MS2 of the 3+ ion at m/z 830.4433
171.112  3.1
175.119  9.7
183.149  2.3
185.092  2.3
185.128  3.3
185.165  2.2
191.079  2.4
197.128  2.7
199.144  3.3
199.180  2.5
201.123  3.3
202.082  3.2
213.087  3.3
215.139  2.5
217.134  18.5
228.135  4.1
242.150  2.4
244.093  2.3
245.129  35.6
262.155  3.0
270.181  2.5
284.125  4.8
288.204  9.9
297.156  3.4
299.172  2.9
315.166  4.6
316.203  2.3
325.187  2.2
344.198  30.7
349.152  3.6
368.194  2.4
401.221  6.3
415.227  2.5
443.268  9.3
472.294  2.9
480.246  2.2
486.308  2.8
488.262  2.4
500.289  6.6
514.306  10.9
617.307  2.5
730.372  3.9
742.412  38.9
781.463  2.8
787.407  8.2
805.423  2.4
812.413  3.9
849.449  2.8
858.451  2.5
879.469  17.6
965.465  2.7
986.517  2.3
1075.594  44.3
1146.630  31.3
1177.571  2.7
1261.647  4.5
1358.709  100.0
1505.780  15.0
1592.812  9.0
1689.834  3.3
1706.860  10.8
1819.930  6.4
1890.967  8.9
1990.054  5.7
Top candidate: GVPFVVAINSFPDAPVHPVEEIR [99%]
PTMs: none
Formula: C116H177N29O32
Calculated mass: 2488.3114 Da
Error: -1.4 ppm
Matched intensity: 88%
Protein match: ATP-binding protein (SRIMR7_26645, A0ABY3Z5Y7)
Residues: 146-168
Peak assignments:
1358.709	y(12)
1075.594	y(9)
742.412	y(6)
245.129	int PF
1146.630	y(10)
344.198	int VPF
217.134	int PF-CO
879.469	y(7)
1505.780	y(13)
514.306	int PFVVA
1706.860	y(15)
288.204	y(2)
175.119	y(1)
443.268	int VPFV
1592.812	y(14)
1890.967	y(17)
500.289	b(5)
1819.930	y(16)
401.221	b(4)
1990.054	y(18)
284.125	int PDA
315.166	int INS
1261.647	y(11)
228.135	int IN
349.152	int NSF
297.156	int INS-H2O
213.087	int PD
185.128	int AI
1689.834	y(15)-NH3
199.144	int VV
202.082	int NS
171.112	int VA
472.294	a(5)
299.172	int AIN
197.128	int VP
270.181	int VVA
617.307	int PDAPVH
986.517	y(18)-H2O++
185.092	int PD-CO
480.246	int PDAPV

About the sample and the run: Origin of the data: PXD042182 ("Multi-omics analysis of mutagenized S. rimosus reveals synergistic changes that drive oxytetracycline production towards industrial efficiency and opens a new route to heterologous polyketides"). Derived from Streptomyces rimosus subsp. rimosus. The sample: material: cells. Enzymatic digestion was performed using trypsin. Measurements were performed with Q Exactive HF as the instrument. Charge deconvolution was applied to those fragments whose charge was readable.